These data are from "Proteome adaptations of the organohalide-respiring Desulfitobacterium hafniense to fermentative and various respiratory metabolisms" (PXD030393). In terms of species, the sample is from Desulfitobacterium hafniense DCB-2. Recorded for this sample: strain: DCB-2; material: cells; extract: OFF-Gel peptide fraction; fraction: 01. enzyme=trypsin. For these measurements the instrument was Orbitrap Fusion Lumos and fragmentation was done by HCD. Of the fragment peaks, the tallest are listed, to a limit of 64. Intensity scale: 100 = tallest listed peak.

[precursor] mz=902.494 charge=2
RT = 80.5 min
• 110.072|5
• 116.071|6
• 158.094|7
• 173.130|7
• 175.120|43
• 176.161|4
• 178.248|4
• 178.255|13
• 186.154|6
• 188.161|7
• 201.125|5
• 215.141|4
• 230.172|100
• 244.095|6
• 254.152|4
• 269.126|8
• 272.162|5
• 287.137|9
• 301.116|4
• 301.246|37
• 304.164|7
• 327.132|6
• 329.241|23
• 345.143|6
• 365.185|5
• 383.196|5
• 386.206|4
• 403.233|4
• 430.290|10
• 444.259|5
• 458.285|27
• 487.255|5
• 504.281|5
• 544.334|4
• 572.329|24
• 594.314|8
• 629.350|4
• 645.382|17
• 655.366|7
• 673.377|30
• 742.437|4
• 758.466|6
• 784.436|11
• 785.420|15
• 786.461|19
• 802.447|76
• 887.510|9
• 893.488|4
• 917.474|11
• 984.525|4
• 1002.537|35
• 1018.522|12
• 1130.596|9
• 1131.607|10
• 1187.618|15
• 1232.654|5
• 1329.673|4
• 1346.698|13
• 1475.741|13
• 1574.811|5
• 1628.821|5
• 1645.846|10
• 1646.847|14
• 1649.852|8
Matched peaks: 175.12 = y(1); 304.16 = y(2); 403.23 = y(3); 504.28 = y(4); 802.45 = y(7); 917.47 = y(8); 1018.52 = y(9); 1131.61 = y(10); 1232.65 = y(11); 1346.70 = y(12); 1475.74 = y(13); 329.24 = b(1); 458.29 = b(2); 572.33 = b(3); 673.38 = b(4); 786.46 = b(5); 887.51 = b(6); 1002.54 = b(7); 1130.60 = b(8); 1187.62 = b(9); 158.09 = y(1)-NH3; 287.14 = y(2)-NH3; 386.21 = y(3)-NH3; 487.26 = y(4)-NH3; 784.44 = y(7)-H2O; 785.42 = y(7)-NH3; 1329.67 = y(12)-NH3; 655.37 = b(4)-H2O; 984.53 = b(7)-H2O; 301.25 = a(1); 430.29 = a(2); 544.33 = a(3); 645.38 = a(4); 758.47 = a(5); 893.49 = precursor-H2O++; 173.13 = int. TV-CO; 201.13 = int. TV; 215.14 = int. TL; 244.10 = int. EN; 254.15 = int. GLT-H2O; 272.16 = int. GLT; 301.12 = int. DQG; 327.13 = int. ENT-H2O; 345.14 = int. ENT; 230.17 = tag ion
First choice: [TMT6plex]-VENTLTDQGLTVER
Chance of being right: 99%
Alternative assignments: none
Modified residues: a TMT 6/10/11-plex tag on the N-terminus | Chemical formula: C73[13C]4H131N20[15N]O28 | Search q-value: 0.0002 | From protein: Glycoside hydrolase family 18 (Dhaf_4489, B8FWJ2)